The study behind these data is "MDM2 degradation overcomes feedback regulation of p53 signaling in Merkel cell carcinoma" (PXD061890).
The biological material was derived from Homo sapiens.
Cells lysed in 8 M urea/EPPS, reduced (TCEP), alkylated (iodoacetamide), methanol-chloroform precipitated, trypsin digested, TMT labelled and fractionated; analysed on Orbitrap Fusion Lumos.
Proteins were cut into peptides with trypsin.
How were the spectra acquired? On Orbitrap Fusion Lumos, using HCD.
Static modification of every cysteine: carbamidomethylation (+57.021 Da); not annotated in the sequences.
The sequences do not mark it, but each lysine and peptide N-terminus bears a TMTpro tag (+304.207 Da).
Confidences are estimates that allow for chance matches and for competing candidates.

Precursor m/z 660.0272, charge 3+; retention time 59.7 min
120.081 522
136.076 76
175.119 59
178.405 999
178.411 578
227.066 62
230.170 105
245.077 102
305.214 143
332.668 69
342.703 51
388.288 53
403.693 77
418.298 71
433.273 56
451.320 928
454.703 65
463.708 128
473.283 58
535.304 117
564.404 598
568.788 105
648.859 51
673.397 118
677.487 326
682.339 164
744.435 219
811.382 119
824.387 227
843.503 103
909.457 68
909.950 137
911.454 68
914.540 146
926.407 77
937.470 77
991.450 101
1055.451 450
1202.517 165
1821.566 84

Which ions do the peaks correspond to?
451.320 -> y1+, 564.404 -> y2+, 677.487 -> y3+, 535.304 -> b2+, 682.339 -> b3+, 811.382 -> b4+, 926.407 -> b5+, 1055.451 -> b6+, 1202.517 -> b7+, 991.450 -> b6-CH4SO+, 227.066 -> EN[Deamidated]-H2O internal, 245.077 -> EN[Deamidated] internal, 120.081 -> immonium F, 305.214 -> whole tag

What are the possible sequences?
TEM[Oxidation]EN[Deamidated]EFVLIK, 0.99

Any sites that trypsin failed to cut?
No missed cleavages.

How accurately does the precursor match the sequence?
That is an error of -1.4 ppm, since the calculated m/z is 660.0281.